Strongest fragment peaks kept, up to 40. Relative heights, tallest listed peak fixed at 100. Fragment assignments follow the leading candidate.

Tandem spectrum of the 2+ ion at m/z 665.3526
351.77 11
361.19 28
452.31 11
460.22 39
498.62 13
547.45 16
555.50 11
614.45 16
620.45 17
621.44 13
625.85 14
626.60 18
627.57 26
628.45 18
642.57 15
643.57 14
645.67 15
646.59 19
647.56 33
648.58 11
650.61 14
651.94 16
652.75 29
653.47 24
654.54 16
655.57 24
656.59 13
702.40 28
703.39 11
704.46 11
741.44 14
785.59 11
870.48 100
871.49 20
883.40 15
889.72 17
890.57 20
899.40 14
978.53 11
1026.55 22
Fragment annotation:
ion	m/z
y_7	741.44
y_8 +E	870.48
y_10 +GV	1026.55
b_3 +[+26.0157]-NYG	361.19
b_4 +V	460.22
b_6 +EI	702.40
b_8-NH3	899.40
b_6 isotope	703.39
y_8 isotope	871.49
Possible peptides:
1. [+26.0157]-NYGVEIVDGPLK, tentative, 40%
Neutral mass: 1328.691 Da

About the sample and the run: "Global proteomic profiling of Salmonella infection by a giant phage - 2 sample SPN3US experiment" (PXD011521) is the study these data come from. The study profiles the proteome of Salmonella enterica serovar Typhimurium cells infected with the giant phage SPN3US. It compares them with an uninfected culture at 20 minutes post infection. Each sample's gel lane was cut into six slices that were analysed separately. Proteins were subjected to digestion with trypsin. Instrument used: LTQ Orbitrap Velos. Expect fragment mass errors of up to 0.5 m/z.